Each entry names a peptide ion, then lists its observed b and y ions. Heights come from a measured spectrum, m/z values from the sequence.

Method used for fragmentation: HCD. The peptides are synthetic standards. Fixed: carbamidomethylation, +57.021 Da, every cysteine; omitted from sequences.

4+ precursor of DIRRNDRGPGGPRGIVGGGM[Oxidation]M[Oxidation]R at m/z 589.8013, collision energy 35
175.1190 : 222 y1+
229.1183 : 23 b2+
271.1639 : 5 b4++
292.1200 : 9 y5++
320.6307 : 6 y6++
322.1544 : 20 y2+
328.1854 : 87 b5++
370.1649 : 10 y7++
385.2194 : 52 b3+
385.6988 : 268 b6++
398.8744 : 6 b11+++
463.7494 : 102 b7++
483.2590 : 107 b13+++
502.2662 : 35 b14+++
539.9609 : 20 b15+++
540.7865 : 456 b9++
569.2972 : 999 b10++
572.9836 : 28 b16+++
581.7946 : 105 y11++
591.9908 : 30 b17+++
610.9980 : 20 b18+++
630.0051 : 76 b19+++
640.2542 : 33 y6+
646.3344 : 14 b12++
655.3634 : 69 b5+
679.0169 : 28 b20+++
687.3425 : 21 y14++
715.8532 : 30 y15++
724.3849 : 16 b13++
728.0287 : 12 b21+++
770.3904 : 76 b6+

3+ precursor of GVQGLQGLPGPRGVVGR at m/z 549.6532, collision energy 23
157.0972 : 95 b2+
175.1190 : 4 y1+
285.1557 : 117 b3+
342.1772 : 63 b4+
370.7299 : 4 y7++
399.2407 : 14 y8++
447.7670 : 283 y9++
455.2613 : 88 b5+
487.2987 : 2 y5+
504.3091 : 59 y10++
532.8198 : 547 y11++
583.3198 : 42 b6+
596.8491 : 649 y12++
640.3413 : 9 b7+
653.3911 : 178 y13++
681.9019 : 999 y14++
736.9202 : 5 b16++
745.9312 : 297 y15++
753.4254 : 21 b8+

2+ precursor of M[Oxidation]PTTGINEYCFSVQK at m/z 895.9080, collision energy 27
147.1128 : 212 y1+
245.0954 : 865 b2+
275.1714 : 533 y2+
346.1431 : 185 b3+
447.1908 : 298 b4+
461.2718 : 475 y4+
608.3402 : 310 y5+
768.3709 : 560 y6+
822.3903 : 287 y14++
931.4342 : 813 y7+
1060.4768 : 338 y8+
1174.5198 : 999 y9+
1344.6252 : 703 y11+
1445.6730 : 427 y12+
1546.7206 : 320 y13+

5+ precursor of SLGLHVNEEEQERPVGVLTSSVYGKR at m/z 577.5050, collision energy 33
175.1190 : 291 y1+
201.1234 : 465 b2+
237.1379 : 63 y6+++
258.1448 : 39 b3+
262.1530 : 184 y4++
303.2139 : 51 y2+
311.6872 : 53 y5++
355.2032 : 138 y6++
360.2354 : 315 y3+
398.7192 : 234 y7++
449.2431 : 244 y8++
505.7851 : 110 y9++
508.2878 : 40 b5+
523.2987 : 999 y4+
573.2883 : 51 b15+++
592.6636 : 45 y16+++
622.3671 : 319 y5+
635.6778 : 53 y17+++
709.3992 : 501 y6+
759.7205 : 66 y20+++
761.3682 : 86 b13++
792.7433 : 54 y21+++
796.4312 : 747 y7+
809.8947 : 55 b14++
838.4296 : 331 y22+++
850.4418 : 84 b8+
887.9396 : 135 b16++
897.4789 : 507 y8+
937.4738 : 127 b17++
979.4843 : 68 b9+
1010.5629 : 83 y9+

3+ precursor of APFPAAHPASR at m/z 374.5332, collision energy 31
169.0972 : 314 b2+
175.1190 : 90 y1+
215.6241 : 133 y4++
262.1510 : 20 y2+
284.1535 : 104 y5++
316.1656 : 47 b3+
319.6721 : 88 y6++
333.1881 : 74 y3+
355.1906 : 119 y7++
395.2057 : 40 b8++
403.7170 : 999 y8++
413.2183 : 49 b4+
430.2408 : 712 y4+
477.2512 : 139 y9++
484.2554 : 39 b5+
567.2997 : 158 y5+
638.3369 : 155 y6+
692.3515 : 14 b7+
709.3740 : 190 y7+
806.4268 : 114 y8+

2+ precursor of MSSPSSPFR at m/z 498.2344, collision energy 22
175.1190 : 20 y1+
219.0798 : 334 b2+
306.1118 : 158 b3+
345.6821 : 662 y6++
389.1981 : 889 y7++
419.2401 : 98 y3+
432.7141 : 24 y8++
506.2722 : 83 y4+
577.2286 : 7 b6+
593.3042 : 155 y5+
690.3569 : 999 y6+
777.3890 : 675 y7+
864.4210 : 559 y8+

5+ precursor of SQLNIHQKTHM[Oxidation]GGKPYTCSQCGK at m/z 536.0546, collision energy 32
147.1128 : 279 y1+
204.1343 : 265 y2+
216.0979 : 999 b2+
364.1649 : 410 y3+
542.8989 : 117 y14+++
550.7286 : 242 y9++
579.2555 : 565 y5+
619.2798 : 204 y16+++
661.9659 : 149 y17+++
671.7975 : 284 y12++
707.6523 : 820 y18+++
739.2862 : 503 y6+
745.3470 : 393 y19+++
783.3613 : 160 y20+++
840.3339 : 424 y7+
864.3685 : 122 y15++
1003.3972 : 109 y8+
1100.4500 : 367 y9+

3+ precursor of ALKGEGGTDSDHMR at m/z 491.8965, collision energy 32
175.1190 : 157 y1+
185.1284 : 72 b2+
222.1128 : 191 y3++
306.1594 : 142 y2+
323.1423 : 263 y5++
380.6558 : 83 y6++
431.1796 : 142 y7++
443.2184 : 413 y3+
459.6903 : 48 y8++
488.2011 : 353 y9++
552.7224 : 54 y10++
558.2453 : 152 y4+
581.2331 : 413 y11++
613.3304 : 38 b7+
645.2773 : 999 y5+
645.2806 : 999 y12++
760.3043 : 319 y6+
861.3519 : 88 y7+
975.3949 : 274 y9+
1161.4590 : 97 y11+

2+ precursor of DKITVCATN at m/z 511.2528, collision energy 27
133.0608 : 999 y1+
234.1084 : 541 y2+
244.1292 : 201 b2+
305.1456 : 107 y3+
357.2133 : 201 b3+
359.1836 : 77 b6++
394.7022 : 36 b7++
445.2260 : 110 b8++
458.2609 : 205 b4+
465.1762 : 395 y4+
557.3293 : 364 b5+
564.2446 : 82 y5+
665.2923 : 31 y6+
717.3600 : 143 b6+
778.3763 : 53 y7+
788.3971 : 251 b7+
889.4448 : 239 b8+

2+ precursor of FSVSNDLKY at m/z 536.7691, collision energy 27
182.0812 : 205 y1+
235.1077 : 629 b2+
310.1761 : 278 y2+
334.1761 : 30 b3+
419.7189 : 97 y7++
421.2082 : 40 b4+
423.2602 : 146 y3+
446.2322 : 11 b8++
535.2511 : 13 b5+
538.2871 : 57 y4+
650.2780 : 67 b6+
652.3301 : 166 y5+
739.3621 : 999 y6+
763.3621 : 42 b7+
838.4305 : 952 y7+
891.4570 : 30 b8+
925.4625 : 775 y8+